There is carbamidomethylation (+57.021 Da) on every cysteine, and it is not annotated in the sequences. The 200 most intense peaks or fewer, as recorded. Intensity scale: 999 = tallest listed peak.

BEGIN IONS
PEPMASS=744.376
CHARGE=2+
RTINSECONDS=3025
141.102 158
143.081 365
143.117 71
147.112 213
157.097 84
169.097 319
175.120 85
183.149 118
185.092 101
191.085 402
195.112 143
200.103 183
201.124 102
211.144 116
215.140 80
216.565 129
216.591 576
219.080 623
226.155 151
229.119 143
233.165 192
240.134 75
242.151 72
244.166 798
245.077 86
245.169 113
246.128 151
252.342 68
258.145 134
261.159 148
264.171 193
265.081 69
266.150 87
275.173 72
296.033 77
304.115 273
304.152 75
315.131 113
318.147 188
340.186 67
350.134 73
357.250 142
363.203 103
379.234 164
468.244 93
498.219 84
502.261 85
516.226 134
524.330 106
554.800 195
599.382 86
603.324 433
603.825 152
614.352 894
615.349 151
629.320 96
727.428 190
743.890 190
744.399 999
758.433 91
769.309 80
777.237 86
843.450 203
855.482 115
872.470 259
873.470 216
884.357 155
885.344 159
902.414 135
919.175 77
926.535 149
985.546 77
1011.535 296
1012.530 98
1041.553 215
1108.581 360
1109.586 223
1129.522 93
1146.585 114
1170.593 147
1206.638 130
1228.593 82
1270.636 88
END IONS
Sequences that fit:
* SMVEDAQLPLEQK	secure
Modifications: none
Elemental formula: C63H106N16O23S
Calculated monoisotopic mass: 1486.7337 Da
Share of listed intensity explained: 24%
Bond coverage: 9 of 12
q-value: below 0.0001
Protein match: IQ motif containing GTPase activating protein 2 (IQGAP2, A0AAA9TLU6)
Location: 1362-1374
Precursor neutral mass: 1486.737 Da
Order not fixed by the main ion series: S1-M2, P9-E11
Peak identities:
  614.352 y5+
  219.080 b2+
  191.085 a2+
  1041.553 y9+
  147.112 y1+
  727.428 y6+
  318.147 b3+
  926.535 y8+
  1170.593 y10+
  258.145 y2-NH3+
  855.482 y7+
  315.131 internal-DAQ
  468.244 internal-PLEQ
  275.173 y2+
  340.186 internal-PLE

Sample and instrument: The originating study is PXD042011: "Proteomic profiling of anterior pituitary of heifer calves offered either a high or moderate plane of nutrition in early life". Taxonomy: Bos taurus. Experimental condition: material: anterior pituitary; time: 21 weeks of age. Digestion protease: trypsin. The peptide ions were fragmented by HCD; the mass spectrometer was Q Exactive HF.